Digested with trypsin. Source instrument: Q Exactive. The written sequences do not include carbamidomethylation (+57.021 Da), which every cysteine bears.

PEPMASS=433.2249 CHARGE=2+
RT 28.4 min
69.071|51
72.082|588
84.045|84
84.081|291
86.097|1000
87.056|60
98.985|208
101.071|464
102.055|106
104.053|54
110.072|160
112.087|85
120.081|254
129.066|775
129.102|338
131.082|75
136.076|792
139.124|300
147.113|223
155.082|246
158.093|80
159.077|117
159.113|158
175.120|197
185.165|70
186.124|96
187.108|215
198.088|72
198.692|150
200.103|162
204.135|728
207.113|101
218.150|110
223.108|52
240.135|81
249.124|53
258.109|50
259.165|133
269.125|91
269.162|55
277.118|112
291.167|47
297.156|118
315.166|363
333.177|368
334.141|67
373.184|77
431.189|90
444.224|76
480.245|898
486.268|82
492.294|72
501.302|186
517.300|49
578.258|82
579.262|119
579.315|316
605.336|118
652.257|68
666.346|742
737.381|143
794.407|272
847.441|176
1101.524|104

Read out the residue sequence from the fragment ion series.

The 2+ precursor at m/z 433.2249 corresponds to a neutral mass of 864.435 Da.

y-ion series, C-terminus onward, starting at 19.018 (water plus a proton):
y1 147.113: +128.095 = K
y2 204.135: +57.022 = G
y3 333.177: +129.042 = E
y4 480.245: +147.068 = F
y5 579.315: +99.070 = V
y6 666.346: +87.031 = S
y7 737.381: +71.035 = A
y8 794.407: +57.026 = G
Last y -> MH+ (whole peptide): 71.04 = A

Beginning at a proton (1.007), read the b ions from the N-terminus:
b ion 129.066: +128.059 = tentatively Q, or A + G, order unknown
b ion 200.103: +71.037 = A

The matching peptide is AGASVFEGK; 864.434 Da is its calculated mass.

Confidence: 99%
Marked peaks: 480.245 -> y4, 129.066 -> b2, 666.346 -> y6, 204.135 -> y2, 72.082 -> imm(V), 101.071 -> a2, 333.177 -> y3, 315.166 -> y3-H2O, 129.102 -> y1-H2O, 579.315 -> y5, 84.081 -> imm(K-NH3), 794.407 -> y8, 120.081 -> imm(F), 147.113 -> y1, 187.108 -> y2-NH3, 200.103 -> b3, 737.381 -> y7, 159.077 -> internal-AS, 277.118 -> internal-FE, 102.055 -> imm(E), 186.124 -> y2-H2O, 269.125 -> b4-H2O, 84.045 -> imm(E-H2O), 131.082 -> internal-AS-CO, 334.141 -> internal-FEG, 249.124 -> internal-FE-CO